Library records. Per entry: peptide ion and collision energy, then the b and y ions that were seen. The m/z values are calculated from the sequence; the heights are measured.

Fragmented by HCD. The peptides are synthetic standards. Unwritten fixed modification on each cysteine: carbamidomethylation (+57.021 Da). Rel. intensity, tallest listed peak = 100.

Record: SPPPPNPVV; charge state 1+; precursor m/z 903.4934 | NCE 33
185.09:15 b2
282.14:19 b3
314.21:17 y3
379.20:6 b4
428.25:4 y4
525.30:13 y5
590.29:8 b6
622.36:100 y6
719.41:85 y7
786.41:1 b8
816.46:17 y8

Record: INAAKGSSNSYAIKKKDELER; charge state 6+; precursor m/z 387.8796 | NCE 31
175.12:77 y1
228.13:40 b2
299.17:24 b3
304.16:39 y2
321.68:4 b7²⁺
349.20:4 y8³⁺
370.21:5 b4
386.90:25 y9³⁺
395.21:19 y6²⁺
410.58:74 y10³⁺
417.25:40 y3
459.26:46 y7²⁺
464.93:30 y11³⁺
493.94:20 y12³⁺
523.30:100 y8²⁺
546.29:44 y4
579.85:35 y9²⁺
615.36:67 y10²⁺
661.32:51 y5
696.90:8 y11²⁺
789.41:54 y6
917.51:35 y7
1045.60:7 y8

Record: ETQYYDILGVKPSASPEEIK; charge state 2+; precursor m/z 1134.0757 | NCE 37
147.11:16 y1
260.20:19 y2
359.16:31 b3
389.24:7 y3
522.22:21 b4
615.33:61 y5
702.37:22 y6
773.40:7 y7
800.31:9 b6
860.44:10 y8
957.49:100 y9
1085.58:29 y10
1184.65:10 y11
1241.67:28 y12
1354.76:22 y13
1582.87:7 y15
1745.93:5 y16

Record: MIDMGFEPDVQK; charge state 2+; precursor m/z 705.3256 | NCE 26
147.11:11 y1
245.13:34 b2
275.17:9 y2
360.16:69 b3
374.24:8 y3
586.32:61 y5
715.36:24 y6
862.43:29 y7
919.45:68 y8
1050.49:34 y9
1165.52:100 y10
1278.60:9 y11

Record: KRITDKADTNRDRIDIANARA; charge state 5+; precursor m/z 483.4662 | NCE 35
199.65:1 b3²⁺
246.16:2 y2
250.17:2 b4²⁺
285.20:3 b2
307.68:4 b5²⁺
308.18:2 y6²⁺
317.19:6 y3
371.73:7 b6²⁺
407.25:5 b7²⁺
424.24:1 y11³⁺
431.24:20 y4
462.25:8 y12³⁺
464.76:9 b8²⁺
472.25:13 b12³⁺
495.93:52 y13³⁺
499.34:3 b4
500.29:6 y9²⁺
502.27:16 y5
534.28:48 y14³⁺
557.80:5 y10²⁺
557.96:100 y15³⁺
572.31:9 b10²⁺
600.32:4 b15³⁺
600.65:32 y16³⁺
614.36:18 b5
615.36:37 y6
639.00:12 y17³⁺
661.70:1 b17³⁺
672.68:3 y18³⁺
699.71:2 b18³⁺
710.37:2 y19³⁺
730.38:2 y7
843.47:1 y8

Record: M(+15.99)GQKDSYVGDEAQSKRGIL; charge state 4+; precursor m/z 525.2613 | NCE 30
132.10:12 y1
205.06:1 b2
332.14:2 b6²⁺
333.12:2 b3
401.25:1 y7²⁺
413.67:2 b7²⁺
424.90:3 y12³⁺
436.77:6 y8²⁺
458.31:2 y4
461.22:1 b4
501.29:14 y9²⁺
508.27:2 y14³⁺
558.80:9 y10²⁺
576.24:2 b5
586.40:2 y5
587.31:100 y11²⁺
589.31:2 y16³⁺
636.85:37 y12²⁺
651.00:3 y18³⁺
663.28:11 b6
673.44:6 y6
718.38:3 y13²⁺
761.90:1 y14²⁺
819.41:1 y15²⁺
826.34:16 b7
872.53:2 y8

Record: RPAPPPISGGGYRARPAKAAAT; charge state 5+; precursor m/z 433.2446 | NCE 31
120.07:8 y1
163.10:1 b3²⁺
191.10:2 y2
211.63:12 b4²⁺
254.16:8 b2
260.16:6 b5²⁺
308.68:1 b6²⁺
325.20:100 b3
422.25:15 b4
436.24:1 b13³⁺
449.58:1 y14³⁺
478.59:10 y15³⁺
494.27:1 b11²⁺
516.29:6 y16³⁺
519.30:1 b5
532.31:1 y6
548.64:19 y17³⁺
580.99:8 y18³⁺
629.36:1 y7
634.36:1 b19³⁺
645.36:1 y13²⁺
673.87:3 y14²⁺
717.38:37 y15²⁺
773.93:12 y16²⁺
822.45:5 y17²⁺

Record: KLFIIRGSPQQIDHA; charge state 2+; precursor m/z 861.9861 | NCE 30
227.11:100 y2
242.19:9 b2
342.14:62 y3
389.25:7 b3
455.22:21 y4
570.85:7 b10²⁺
583.28:8 y5
615.42:8 b5
634.88:20 b11²⁺
691.42:6 b12²⁺
741.40:20 y13²⁺
748.93:39 b13²⁺
771.52:11 b6
797.94:15 y14²⁺
808.39:22 y7
817.46:75 b14²⁺
915.58:31 b8
952.45:9 y9
1108.55:10 y10
1140.69:16 b10
1221.63:6 y11
1268.75:12 b11
1381.83:22 b12
1496.86:30 b13

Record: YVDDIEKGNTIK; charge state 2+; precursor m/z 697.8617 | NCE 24
147.11:26 y1
260.20:5 y2
263.14:43 b2
361.24:4 y3
378.17:16 b3
493.19:34 b4
509.28:27 y9²⁺
532.31:30 y5
566.80:93 y10²⁺
568.27:4 b10²⁺
606.28:13 b5
616.33:37 y11²⁺
660.40:33 y6
735.32:12 b6
789.45:52 y7
902.53:26 y8
1017.56:22 y9
1132.58:100 y10
1135.53:17 b10
1248.61:23 b11

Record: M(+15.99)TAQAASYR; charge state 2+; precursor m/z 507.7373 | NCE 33
175.12:31 y1
249.09:38 b2
320.13:27 b3
338.18:11 y2
425.21:31 y3
496.25:51 y4
567.29:89 y5
695.35:100 y6
766.38:72 y7
867.43:25 y8

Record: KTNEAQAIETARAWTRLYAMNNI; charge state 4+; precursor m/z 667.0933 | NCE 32
132.10:55 y1
230.15:15 b2
246.14:16 y2
336.67:10 b6²⁺
372.19:8 b7²⁺
473.24:24 b4
544.27:24 b5
672.33:29 b6
702.04:15 b18³⁺
725.72:73 b19³⁺
743.37:45 b7
769.40:71 b20³⁺
807.41:100 b21³⁺
836.43:25 b15²⁺
845.42:70 b22³⁺
846.42:81 y22³⁺
856.45:13 b8
1153.59:16 b20²⁺

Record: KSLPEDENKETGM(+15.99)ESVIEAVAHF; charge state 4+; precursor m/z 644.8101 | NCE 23
166.09:66 y1
237.13:5 y4²⁺
303.15:19 y2
329.22:11 b3
374.18:21 y3
393.71:50 y7²⁺
443.25:4 y8²⁺
473.25:27 y4
521.26:4 b9²⁺
535.58:14 b14³⁺
544.29:61 y5
564.59:32 b15³⁺
636.31:28 b11²⁺
664.82:9 b12²⁺
670.34:7 b6
673.33:84 y6
678.32:10 b18³⁺
738.34:19 b13²⁺
786.41:87 y7
802.86:29 b14²⁺
846.38:40 b15²⁺
885.48:15 y8
895.91:100 b16²⁺
952.45:25 b17²⁺
1016.97:6 b18²⁺

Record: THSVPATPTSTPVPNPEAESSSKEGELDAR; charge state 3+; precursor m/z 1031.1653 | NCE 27
175.12:4 y1
239.11:22 b2
246.16:21 y2
326.15:15 b3
425.21:27 b4
694.35:6 b7
789.37:4 y7
802.87:16 y15²⁺
908.42:38 y17²⁺
1006.48:14 y19²⁺
1178.56:6 y11
1199.57:41 y23²⁺
1250.10:5 y24²⁺
1276.65:18 b13
1309.61:4 b26²⁺
1334.14:100 y26²⁺
1423.67:14 b28²⁺
1815.84:11 y17

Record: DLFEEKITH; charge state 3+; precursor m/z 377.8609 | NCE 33
156.08:100 y1
229.12:2 b2
257.12:18 y2
314.18:4 y5²⁺
370.21:9 y3
452.23:7 y7²⁺
498.30:5 y4
627.35:9 y5
756.39:6 y6